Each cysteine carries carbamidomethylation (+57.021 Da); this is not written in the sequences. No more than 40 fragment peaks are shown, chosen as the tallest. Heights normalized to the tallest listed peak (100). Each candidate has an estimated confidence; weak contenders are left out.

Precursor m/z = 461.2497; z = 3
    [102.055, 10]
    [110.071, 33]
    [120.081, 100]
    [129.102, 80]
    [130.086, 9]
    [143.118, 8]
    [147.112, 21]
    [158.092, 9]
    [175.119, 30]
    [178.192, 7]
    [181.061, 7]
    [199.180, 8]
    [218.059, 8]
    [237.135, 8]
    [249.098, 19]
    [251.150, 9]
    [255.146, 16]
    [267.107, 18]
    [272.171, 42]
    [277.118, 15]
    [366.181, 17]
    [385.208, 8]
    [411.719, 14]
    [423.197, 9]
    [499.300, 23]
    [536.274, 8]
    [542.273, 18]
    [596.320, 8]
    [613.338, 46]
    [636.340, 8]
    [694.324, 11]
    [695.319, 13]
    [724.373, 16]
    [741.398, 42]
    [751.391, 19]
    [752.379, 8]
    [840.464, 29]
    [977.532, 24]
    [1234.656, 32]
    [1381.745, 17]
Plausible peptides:
#1 FKEHVQNNLPR (confidence 98%)
Error: +0.8 ppm
Share of listed intensity explained: 67%
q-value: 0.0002
Observed mass: 1380.727 Da
Fragment annotation: imm. F = 120.081 | y5 = 613.338 | y6 = 741.398 | y2 = 272.171 | imm. H = 110.071 | y10 = 1234.656 | y1 = 175.119 | y7 = 840.464 | y8 = 977.532 | y4 = 499.300 | b6-H2O = 751.391 | internal EH-H2O = 249.098 | internal EH = 267.107 | b4 = 542.273 | y2-NH3 = 255.146 | y6-NH3 = 724.373 | imm. E = 102.055 | y1-NH3 = 158.092 | b6(2+) = 385.208 | internal HV = 237.135 | y5-NH3 = 596.320 | b6-NH3 = 752.379

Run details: Sample conditions: material: cells. Digested with trypsin. Mass spectrometer used: Orbitrap Fusion Lumos.